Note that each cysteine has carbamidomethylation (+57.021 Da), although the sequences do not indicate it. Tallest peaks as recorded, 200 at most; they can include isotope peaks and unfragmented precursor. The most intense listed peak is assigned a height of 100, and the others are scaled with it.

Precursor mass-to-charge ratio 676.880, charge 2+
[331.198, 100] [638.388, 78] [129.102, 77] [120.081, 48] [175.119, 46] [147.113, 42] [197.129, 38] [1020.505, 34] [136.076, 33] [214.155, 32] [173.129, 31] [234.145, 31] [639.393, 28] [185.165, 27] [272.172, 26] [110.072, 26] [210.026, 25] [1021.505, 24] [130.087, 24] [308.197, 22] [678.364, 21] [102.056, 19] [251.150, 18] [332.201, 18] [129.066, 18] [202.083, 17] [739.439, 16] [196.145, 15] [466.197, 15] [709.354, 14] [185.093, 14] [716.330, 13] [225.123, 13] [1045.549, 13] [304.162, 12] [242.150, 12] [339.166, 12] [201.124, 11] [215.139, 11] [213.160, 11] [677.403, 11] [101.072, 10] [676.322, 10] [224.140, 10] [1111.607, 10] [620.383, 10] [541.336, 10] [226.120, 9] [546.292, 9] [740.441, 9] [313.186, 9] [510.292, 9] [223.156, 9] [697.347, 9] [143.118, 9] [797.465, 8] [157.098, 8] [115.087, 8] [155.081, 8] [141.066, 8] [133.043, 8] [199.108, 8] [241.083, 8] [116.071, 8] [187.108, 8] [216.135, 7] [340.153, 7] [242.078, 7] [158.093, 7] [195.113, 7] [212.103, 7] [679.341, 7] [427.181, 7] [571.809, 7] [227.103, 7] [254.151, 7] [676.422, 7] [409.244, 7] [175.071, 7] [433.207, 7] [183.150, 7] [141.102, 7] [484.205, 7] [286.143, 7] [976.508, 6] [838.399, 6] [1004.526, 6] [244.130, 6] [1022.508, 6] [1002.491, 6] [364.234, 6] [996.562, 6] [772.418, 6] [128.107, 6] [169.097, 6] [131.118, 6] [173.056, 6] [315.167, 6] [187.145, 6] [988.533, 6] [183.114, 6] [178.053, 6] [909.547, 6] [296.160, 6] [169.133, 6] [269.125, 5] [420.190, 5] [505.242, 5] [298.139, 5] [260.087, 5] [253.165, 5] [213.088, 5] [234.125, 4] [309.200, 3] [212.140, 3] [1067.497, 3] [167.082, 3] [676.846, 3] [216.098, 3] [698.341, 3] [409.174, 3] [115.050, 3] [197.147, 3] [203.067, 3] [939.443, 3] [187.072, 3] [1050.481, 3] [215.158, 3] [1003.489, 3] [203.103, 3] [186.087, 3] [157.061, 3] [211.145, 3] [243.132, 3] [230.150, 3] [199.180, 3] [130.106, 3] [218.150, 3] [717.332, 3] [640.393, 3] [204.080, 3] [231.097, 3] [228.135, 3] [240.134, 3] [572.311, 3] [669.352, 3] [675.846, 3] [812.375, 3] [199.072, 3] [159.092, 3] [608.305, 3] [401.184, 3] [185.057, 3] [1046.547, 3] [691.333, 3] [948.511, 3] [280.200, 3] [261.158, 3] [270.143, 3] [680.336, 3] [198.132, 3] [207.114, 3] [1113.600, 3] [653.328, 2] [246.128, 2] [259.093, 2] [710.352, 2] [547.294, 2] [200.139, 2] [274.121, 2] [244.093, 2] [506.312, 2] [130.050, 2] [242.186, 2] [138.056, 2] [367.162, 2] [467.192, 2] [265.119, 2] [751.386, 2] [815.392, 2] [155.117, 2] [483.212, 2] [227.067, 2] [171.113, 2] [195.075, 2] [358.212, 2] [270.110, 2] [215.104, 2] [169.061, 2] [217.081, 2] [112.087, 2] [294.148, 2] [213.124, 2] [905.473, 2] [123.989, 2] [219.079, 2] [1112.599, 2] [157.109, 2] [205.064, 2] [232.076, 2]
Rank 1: QLN[Deamidated]SGITPPLPSK, probability 90%
Modified residues: deamidation on N3 | Backbone bonds with an ion: 8 of 12 | From protein: EF-hand calcium-binding domain-containing protein 5 (EFCAB5, A4FU69) | Position in protein: 1474-1486 | Observed mass: 1351.745 Da
Matched peaks:
- a1, 101.072
- y1-H2O, 129.102
- y1-NH3, 130.087
- y1-H2O isotope, 130.106
- y1, 147.113
- a2, 214.155
- a2 isotope, 215.158
- y2-H2O, 216.135
- b2-H2O, 224.140
- b2-NH3, 225.123
- y2, 234.145
- int. N[Deamidated]SG-H2O, 242.078
- b2, 242.150
- int. N[Deamidated]SG, 260.087
- int. TPP, 296.160
- int. PPL, 308.197
- int. PPL isotope, 309.200
- y3-H2O, 313.186
- y3, 331.198
- y3 isotope, 332.201
- b3-H2O, 339.166
- b3-NH3, 340.153
- int. ITPP, 409.244
- b4-NH3, 427.181
- b5-NH3, 484.205
- y5, 541.336
- y6-H2O, 620.383
- y6, 638.388
- y6 isotope, 639.393
- y6 2nd isotope, 640.393
- b7-H2O, 697.347
- b7-NH3, 698.341
- y7, 739.439
- y7 isotope, 740.441
- y9, 909.547
- y11, 1111.607

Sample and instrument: In terms of species, the sample is from Homo sapiens. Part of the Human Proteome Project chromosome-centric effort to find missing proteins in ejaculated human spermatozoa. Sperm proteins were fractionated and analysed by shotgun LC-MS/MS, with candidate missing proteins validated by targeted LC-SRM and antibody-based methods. Experimental condition: material: ejaculated spermatozoa. Enzyme used for proteolysis: trypsin. Fragmentation: HCD.